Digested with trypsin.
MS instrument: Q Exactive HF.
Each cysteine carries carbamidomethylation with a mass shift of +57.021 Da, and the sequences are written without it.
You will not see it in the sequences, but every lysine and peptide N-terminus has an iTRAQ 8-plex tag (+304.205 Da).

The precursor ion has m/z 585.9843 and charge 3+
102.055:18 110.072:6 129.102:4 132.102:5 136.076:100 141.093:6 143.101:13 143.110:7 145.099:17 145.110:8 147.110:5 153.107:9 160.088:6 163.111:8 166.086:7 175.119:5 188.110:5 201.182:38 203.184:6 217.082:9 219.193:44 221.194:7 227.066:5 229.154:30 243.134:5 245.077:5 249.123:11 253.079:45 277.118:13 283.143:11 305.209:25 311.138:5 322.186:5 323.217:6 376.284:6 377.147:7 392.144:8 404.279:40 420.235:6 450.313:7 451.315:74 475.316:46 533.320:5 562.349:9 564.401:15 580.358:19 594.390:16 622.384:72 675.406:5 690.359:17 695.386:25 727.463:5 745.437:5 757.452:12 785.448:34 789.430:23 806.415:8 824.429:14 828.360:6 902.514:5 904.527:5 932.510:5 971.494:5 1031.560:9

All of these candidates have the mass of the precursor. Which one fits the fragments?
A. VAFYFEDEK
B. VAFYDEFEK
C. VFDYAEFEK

Answer: A (VAFYFEDEK).

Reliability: very strong
Fragment matches:
  102.055 imm. E
  136.076 imm. Y
  217.082 internal ED-CO
  227.066 internal ED-H2O
  245.077 internal ED
  249.123 internal FE-CO
  277.118 internal FE
  283.143 internal FY-CO
  305.209 tag ion
  311.138 internal FY
  376.284 a1
  392.144 internal FED
  404.279 b1
  451.315 y1
  475.316 b2
  562.349 y2-H2O
  580.358 y2
  594.390 a3
  622.384 b3
  695.386 y3
  757.452 a4
  785.448 b4
  806.415 y4-H2O
  824.429 y4
  932.510 b5
  971.494 y5